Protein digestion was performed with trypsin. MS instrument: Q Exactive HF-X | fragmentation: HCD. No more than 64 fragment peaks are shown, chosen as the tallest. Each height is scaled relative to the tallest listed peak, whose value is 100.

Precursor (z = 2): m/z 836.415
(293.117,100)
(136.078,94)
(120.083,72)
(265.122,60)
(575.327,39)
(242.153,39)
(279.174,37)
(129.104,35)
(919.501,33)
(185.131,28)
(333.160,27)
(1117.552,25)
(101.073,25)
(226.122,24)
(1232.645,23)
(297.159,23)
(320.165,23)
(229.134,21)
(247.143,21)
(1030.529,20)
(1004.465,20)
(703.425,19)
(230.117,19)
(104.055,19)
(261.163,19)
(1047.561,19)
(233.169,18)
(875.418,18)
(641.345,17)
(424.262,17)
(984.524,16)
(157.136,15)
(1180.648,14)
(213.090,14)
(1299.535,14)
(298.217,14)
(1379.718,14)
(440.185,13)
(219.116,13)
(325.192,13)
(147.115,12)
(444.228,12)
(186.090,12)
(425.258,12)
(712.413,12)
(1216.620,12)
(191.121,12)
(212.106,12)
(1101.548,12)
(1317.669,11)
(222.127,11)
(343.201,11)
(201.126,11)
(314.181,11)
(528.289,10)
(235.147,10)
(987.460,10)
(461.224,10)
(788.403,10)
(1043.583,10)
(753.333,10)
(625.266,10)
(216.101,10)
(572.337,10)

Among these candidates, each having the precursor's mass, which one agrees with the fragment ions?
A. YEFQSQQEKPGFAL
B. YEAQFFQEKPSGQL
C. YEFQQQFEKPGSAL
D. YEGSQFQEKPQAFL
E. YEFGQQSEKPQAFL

E

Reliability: secure
Assigned peaks: 279.174 (y2) | 575.327 (y5) | 703.425 (y6) | 919.501 (y8) | 1047.561 (y9) | 1232.645 (y11) | 1379.718 (y12) | 293.117 (b2) | 440.185 (b3) | 625.266 (b5) | 753.333 (b6) | 261.163 (y2-H2O) | 1030.529 (y9-NH3) | 265.122 (a2) | 186.090 (GQ internal) | 191.121 (AF-CO internal) | 216.101 (QS internal) | 219.116 (AF internal) | 226.122 (PQ internal) | 297.159 (PQA internal) | 333.160 (FGQ internal) | 425.258 (KPQA internal) | 444.228 (PQAF internal) | 461.224 (FGQQ internal) | 101.073 (Q immonium) | 120.083 (F immonium) | 136.078 (Y immonium)